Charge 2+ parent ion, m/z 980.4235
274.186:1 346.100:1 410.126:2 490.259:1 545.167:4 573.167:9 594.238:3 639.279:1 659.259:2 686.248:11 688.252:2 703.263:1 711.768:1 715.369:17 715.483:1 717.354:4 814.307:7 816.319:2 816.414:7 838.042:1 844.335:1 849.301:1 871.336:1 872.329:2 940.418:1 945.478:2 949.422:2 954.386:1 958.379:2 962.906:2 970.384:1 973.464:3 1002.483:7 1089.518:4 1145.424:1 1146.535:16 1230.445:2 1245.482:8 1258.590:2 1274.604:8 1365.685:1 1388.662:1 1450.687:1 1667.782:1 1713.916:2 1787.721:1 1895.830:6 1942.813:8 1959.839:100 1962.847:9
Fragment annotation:
274.186: y2 +VR
490.259: y4 +TD
715.369: y6 +PQ
816.414: y7 +T
945.478: y8 +E
1002.483: y9 +G
1089.518: y10 +S
1146.535: y11 +G
1274.604: y12 +Q
573.167: b4
686.248: b5 +L
814.307: b6 +Q
871.336: b7 +G
958.379: b8 +S
1245.482: b11 +GET
1959.839: parent
What it could be:
#1 M(ox)M(ox)DYLQGSGETPQTDVR [high, 99%]
Mods: oxidation on M1 and oxidation on M2
Elemental formula: C79H126N22O32S2
Monoisotopic mass: 1958.8350 Da
Share of listed intensity explained: 72%
Backbone bonds with an ion: 10 of 16
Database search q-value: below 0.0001
Precursor neutral mass: 1958.832 Da
Order taken from the database: M1-Y4, P12-Q13, T14-D15, V16-R17

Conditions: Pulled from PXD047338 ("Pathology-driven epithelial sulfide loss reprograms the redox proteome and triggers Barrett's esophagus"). Sample from Homo sapiens. The sample: material: esophageal biopsy. Proteins were cut into peptides with trypsin. Instrument for these spectra: timsTOF Pro 2.